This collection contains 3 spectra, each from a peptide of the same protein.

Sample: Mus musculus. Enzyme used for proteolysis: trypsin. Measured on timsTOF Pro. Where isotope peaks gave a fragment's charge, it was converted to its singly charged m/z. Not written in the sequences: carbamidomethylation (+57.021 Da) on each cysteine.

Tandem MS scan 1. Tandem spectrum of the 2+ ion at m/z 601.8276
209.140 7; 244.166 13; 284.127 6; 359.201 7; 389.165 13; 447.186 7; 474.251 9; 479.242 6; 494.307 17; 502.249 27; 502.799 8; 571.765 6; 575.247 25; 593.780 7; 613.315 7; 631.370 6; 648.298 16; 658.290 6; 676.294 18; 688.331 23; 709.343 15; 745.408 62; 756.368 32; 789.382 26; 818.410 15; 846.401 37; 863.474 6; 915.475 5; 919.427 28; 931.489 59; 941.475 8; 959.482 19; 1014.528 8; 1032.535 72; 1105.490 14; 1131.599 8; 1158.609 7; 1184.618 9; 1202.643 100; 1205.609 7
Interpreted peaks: y2 244.166; internal GGHH 389.165; y4 494.307; y5 631.370; b7 709.343; y7 745.408; b8 846.401; y8 931.489; b9-18 941.475; b9 959.482; y9-18 1014.528; y9 1032.535; y10 1131.599; parent 1202.643
Candidate: AVTWGGHHIPK (confidence 99%)

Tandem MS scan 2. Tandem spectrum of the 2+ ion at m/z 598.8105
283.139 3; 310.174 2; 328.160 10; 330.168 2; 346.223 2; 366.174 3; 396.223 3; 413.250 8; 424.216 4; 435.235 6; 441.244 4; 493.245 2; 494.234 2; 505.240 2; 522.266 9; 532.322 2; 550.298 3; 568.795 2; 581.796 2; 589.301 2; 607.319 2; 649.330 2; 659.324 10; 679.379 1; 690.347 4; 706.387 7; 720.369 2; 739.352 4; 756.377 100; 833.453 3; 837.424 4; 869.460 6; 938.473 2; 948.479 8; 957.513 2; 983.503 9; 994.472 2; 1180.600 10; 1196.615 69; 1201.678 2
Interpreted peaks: b4 328.160; y5^2 330.168; a5 413.250; b5-17 424.216; y3 435.235; b5 441.244; y4-17 505.240; y4 522.266; y5 659.324; y6-17 739.352; y6 756.377; y7 869.460; y8 983.503; parent 1196.615
Candidate: GGVNIPHSPYR (confidence 99%)

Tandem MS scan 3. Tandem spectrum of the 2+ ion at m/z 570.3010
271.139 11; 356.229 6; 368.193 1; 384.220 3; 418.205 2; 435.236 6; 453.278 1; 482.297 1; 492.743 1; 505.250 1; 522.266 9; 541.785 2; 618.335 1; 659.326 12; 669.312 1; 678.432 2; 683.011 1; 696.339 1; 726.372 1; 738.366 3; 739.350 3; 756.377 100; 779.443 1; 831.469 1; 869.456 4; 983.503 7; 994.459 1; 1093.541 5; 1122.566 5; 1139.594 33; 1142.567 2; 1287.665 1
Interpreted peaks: b3 271.139; a4 356.229; b4 384.220; y3-17 418.205; y3 435.236; y4 522.266; y9^2 541.785; b6 618.335; y5 659.326; y6-18 738.366; y6-17 739.350; y6 756.377; y7 869.456; y8 983.503; parent 1139.594
Candidate: GVNIPHSPYR (confidence 99%)

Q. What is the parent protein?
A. Filamin-B (Flnb, Q80X90).